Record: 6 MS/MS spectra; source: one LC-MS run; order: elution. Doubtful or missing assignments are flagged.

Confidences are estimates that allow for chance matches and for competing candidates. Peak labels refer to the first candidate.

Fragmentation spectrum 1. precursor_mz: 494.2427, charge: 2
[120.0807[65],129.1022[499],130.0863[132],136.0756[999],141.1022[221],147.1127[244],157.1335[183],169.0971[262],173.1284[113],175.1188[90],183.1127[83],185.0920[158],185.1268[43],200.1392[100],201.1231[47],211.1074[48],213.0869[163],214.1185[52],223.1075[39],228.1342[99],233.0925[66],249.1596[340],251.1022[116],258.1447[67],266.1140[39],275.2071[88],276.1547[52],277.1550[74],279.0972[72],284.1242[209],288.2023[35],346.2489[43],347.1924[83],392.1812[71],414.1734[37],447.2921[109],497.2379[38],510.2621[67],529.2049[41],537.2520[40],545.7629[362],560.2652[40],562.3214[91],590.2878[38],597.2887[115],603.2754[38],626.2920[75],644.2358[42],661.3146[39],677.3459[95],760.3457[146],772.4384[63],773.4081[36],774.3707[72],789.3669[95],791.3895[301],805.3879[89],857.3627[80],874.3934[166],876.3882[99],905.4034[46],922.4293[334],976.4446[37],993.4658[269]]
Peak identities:
y1	147.1127
y2	276.1547
y3	347.1924
y5	597.2887
y6	760.3457
y7	874.3934
b2	228.1342
y1-H2O	129.1022
y1-NH3	130.0863
y2-H2O	258.1447
y7-NH3	857.3627
b2-NH3	211.1074
a2	200.1392
imm Y	136.0756
Call: INYSYAEK
Confidence: 0.98
Not ruled out: none

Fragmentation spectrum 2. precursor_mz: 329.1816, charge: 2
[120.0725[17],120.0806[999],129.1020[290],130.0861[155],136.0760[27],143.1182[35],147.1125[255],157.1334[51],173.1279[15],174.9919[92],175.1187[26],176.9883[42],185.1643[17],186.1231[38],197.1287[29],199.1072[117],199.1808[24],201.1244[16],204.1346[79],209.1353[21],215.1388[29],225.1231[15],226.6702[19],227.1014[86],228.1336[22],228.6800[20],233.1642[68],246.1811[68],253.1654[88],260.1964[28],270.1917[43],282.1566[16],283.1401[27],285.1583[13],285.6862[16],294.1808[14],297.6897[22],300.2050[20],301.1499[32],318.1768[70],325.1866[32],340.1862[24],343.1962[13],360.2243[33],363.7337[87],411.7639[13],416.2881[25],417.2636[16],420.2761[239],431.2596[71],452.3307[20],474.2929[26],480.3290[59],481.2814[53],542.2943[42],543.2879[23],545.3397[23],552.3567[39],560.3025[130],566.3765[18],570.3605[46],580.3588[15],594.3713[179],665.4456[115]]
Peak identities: -
Call: none found

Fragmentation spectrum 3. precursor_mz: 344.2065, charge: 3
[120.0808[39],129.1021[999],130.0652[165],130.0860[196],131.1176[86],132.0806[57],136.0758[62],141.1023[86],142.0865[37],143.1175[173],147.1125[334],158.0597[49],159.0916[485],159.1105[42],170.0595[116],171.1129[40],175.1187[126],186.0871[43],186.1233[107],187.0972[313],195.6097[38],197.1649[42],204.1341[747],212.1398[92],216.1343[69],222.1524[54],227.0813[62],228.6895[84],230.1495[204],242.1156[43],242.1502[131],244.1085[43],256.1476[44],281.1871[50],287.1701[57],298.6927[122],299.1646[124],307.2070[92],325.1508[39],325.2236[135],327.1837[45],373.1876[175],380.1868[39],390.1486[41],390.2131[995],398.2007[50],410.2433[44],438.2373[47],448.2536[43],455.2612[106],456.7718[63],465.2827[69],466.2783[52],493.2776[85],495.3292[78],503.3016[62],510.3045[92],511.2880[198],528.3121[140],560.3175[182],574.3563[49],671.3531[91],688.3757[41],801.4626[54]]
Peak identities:
y1	147.1125
y2	204.1341
y3	390.2131
y3^2	195.6097
y4	503.3016
y5	560.3175
y6	688.3757
y7	801.4626
y8^2	465.2827
b2	230.1495
b5	528.3121
y1-H2O	129.1021
y1-NH3	130.0860
y2-H2O	186.1233
y3-NH3	373.1876
y3-NH3^2	187.0972
y6-NH3	671.3531
y8-NH3^2	456.7718
b2-H2O	212.1398
b3-H2O	325.2236
b5-H2O	510.3045
b5-NH3	511.2880
b5-NH3^2	256.1476
int. GI-CO	143.1175
int. GI	171.1129
int. QG	186.0871
int. IQ	242.1502
int. WG	244.1085
imm W	159.0916
Call: TKIQGIWGK
Confidence: 0.99
Not ruled out: none

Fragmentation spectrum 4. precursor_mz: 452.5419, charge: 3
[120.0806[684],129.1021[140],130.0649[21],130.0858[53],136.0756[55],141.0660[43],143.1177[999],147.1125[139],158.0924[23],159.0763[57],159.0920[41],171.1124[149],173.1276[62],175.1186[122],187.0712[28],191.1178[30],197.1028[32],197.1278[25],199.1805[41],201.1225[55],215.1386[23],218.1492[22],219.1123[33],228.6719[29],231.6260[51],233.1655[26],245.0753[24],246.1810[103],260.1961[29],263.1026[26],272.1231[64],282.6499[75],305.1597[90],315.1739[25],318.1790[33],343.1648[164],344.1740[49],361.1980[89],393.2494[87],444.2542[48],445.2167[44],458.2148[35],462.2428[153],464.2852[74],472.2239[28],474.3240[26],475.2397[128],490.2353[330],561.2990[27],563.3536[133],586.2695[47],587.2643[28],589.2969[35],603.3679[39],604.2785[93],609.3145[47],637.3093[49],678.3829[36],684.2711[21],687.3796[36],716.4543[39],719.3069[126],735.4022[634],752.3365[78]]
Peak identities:
y1	175.1186
y2	361.1980
y3	475.2397
y4	604.2785
y5	719.3069
b4	490.2353
b5	637.3093
b6	752.3365
y1-NH3	158.0924
y2-NH3	344.1740
y3-NH3	458.2148
y4-H2O	586.2695
y4-NH3	587.2643
b2-NH3	197.1028
b4-H2O	472.2239
a3	315.1739
a4	462.2428
a5	609.3145
imm F	120.0806
imm W	159.0920
Call: GREFFDENWR
Confidence: 0.98
Not ruled out: none

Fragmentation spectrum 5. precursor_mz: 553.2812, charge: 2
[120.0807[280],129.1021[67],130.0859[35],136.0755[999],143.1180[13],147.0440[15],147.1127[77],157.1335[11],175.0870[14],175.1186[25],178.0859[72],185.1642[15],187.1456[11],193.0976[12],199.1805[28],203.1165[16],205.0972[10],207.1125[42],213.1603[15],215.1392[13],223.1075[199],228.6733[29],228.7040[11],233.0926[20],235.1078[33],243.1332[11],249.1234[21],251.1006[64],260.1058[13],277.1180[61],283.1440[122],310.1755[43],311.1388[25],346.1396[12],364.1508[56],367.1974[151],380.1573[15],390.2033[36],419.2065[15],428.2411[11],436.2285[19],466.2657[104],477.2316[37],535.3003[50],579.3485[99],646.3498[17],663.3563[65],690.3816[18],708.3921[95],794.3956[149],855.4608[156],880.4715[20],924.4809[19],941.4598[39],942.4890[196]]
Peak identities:
y1	147.1127
y2	310.1755
y3	367.1974
y4	466.2657
y5	579.3485
y6	708.3921
y7	855.4608
y8	942.4890
b2	251.1006
y1-H2O	129.1021
y1-NH3	130.0859
y6-H2O	690.3816
y8-H2O	924.4809
b2-H2O	233.0926
b3-H2O	380.1573
a2	223.1075
int. LV-CO	185.1642
int. SF-CO	207.1125
int. LV	213.1603
int. EL-CO	215.1392
int. SF	235.1078
int. EL	243.1332
int. FE-CO	249.1234
int. FE	277.1180
int. SFE-H2O	346.1396
int. SFE	364.1508
int. FEL	390.2033
int. SFEL	477.2316
imm F	120.0807
imm Y	136.0755
Call: YSFELVGYK
Confidence: 0.99
Not ruled out: none

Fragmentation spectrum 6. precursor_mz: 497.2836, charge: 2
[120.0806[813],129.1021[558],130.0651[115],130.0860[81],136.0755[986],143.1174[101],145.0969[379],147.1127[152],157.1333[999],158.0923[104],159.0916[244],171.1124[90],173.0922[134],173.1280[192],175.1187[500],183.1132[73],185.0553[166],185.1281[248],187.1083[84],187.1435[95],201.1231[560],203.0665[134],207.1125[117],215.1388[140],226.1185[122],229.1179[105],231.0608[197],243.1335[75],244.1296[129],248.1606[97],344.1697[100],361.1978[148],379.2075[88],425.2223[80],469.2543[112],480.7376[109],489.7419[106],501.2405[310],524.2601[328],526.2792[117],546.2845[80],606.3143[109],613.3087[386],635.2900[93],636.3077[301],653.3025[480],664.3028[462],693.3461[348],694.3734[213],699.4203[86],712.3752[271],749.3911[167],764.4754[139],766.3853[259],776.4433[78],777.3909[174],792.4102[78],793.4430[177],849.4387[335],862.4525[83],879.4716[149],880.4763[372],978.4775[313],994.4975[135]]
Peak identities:
y1	147.1127
y2	248.1606
y6	694.3734
y7	793.4430
y8	880.4763
b2	201.1231
y1-H2O	129.1021
y1-NH3	130.0860
y5-NH3	606.3143
b2-H2O	183.1132
a2	173.1280
imm F	120.0806
Call: ISVADFLTK
Confidence: 0.85
Not ruled out: another sequence or form - 0.15

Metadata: Digestion enzyme: trypsin. Instrument and fragmentation method: Q Exactive HF, HCD.